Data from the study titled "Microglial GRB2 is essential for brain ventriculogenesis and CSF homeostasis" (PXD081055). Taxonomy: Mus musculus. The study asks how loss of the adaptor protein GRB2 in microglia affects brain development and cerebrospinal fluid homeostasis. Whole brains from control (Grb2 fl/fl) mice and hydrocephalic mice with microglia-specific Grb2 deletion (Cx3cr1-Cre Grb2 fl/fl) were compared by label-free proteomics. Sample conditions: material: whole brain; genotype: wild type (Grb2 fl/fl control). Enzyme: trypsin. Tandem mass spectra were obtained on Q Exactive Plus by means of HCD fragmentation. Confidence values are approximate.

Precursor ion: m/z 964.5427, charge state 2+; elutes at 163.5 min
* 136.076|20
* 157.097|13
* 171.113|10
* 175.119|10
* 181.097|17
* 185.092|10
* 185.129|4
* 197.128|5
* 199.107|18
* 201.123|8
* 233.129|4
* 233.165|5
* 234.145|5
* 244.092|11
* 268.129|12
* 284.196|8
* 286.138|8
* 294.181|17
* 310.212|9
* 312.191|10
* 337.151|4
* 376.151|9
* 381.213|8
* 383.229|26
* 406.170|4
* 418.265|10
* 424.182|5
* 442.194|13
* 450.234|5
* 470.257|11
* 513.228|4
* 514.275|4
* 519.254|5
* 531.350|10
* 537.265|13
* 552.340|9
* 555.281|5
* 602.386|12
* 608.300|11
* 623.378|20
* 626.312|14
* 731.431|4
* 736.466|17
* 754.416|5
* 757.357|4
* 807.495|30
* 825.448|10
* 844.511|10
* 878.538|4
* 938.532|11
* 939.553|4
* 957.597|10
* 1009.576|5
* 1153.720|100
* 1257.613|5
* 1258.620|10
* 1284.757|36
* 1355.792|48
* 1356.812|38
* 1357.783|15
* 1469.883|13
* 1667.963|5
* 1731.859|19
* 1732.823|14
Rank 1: SSSPTIAMPVLLEALALSK
Reliability: 99%
Mods: none
Precursor error: +0.4 ppm
Cleavages seen: 10 of 18
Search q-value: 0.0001
Protein: Anaphase-promoting complex subunit 5 (Anapc5, Q8BTZ4)
Taxon: Mus musculus
Order taken from the database: S1-I6, P9-V10, A16-L17, S18-K19
Ions assigned:
ion	m/z
y2	234.15
b3-H2O	244.09
internal SPT-H2O	268.13
internal SPT	286.14
internal PTI-H2O	294.18
internal PVL	310.21
internal PTI	312.19
internal PTIA	383.23
y4	418.27
b5-H2O	442.19
y5	531.35
internal PVLLE	552.34
b6-H2O	555.28
y6	602.39
internal PVLLEA	623.38
b7-H2O	626.31
y7	731.43
b8-H2O	757.36
y8	844.51
y9	957.60
y11	1153.72
y12	1284.76
y13	1355.79